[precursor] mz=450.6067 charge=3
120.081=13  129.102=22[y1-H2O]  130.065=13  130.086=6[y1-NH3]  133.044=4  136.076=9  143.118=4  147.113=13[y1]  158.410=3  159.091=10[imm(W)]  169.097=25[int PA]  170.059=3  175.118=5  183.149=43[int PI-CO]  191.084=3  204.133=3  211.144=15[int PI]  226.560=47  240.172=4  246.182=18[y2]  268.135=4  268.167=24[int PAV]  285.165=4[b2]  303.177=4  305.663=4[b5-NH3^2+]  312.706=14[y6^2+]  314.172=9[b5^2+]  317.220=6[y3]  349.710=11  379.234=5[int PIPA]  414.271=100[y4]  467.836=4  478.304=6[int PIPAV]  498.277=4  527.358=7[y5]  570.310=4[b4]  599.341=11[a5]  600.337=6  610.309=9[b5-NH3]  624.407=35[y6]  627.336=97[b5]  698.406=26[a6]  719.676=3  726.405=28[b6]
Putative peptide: QRVWGVPIPAVK
Confidence in the match: confident
PTMs: none
Calculated monoisotopic mass: 1348.7979 Da
Mass error: +0.2 ppm
Intensity explained: 79%
Protein: Isoleucine--tRNA ligase (ileS, A0ABX5QSI5)
Precursor neutral mass: 1348.798 Da
Order not fixed by the main ion series: Q1-R2, V3-W4

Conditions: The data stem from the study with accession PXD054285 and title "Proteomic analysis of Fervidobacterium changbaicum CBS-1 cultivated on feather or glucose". Sample from Fervidobacterium changbaicum. The enzyme used for digestion was trypsin. Spectrometer: Orbitrap Exploris 480.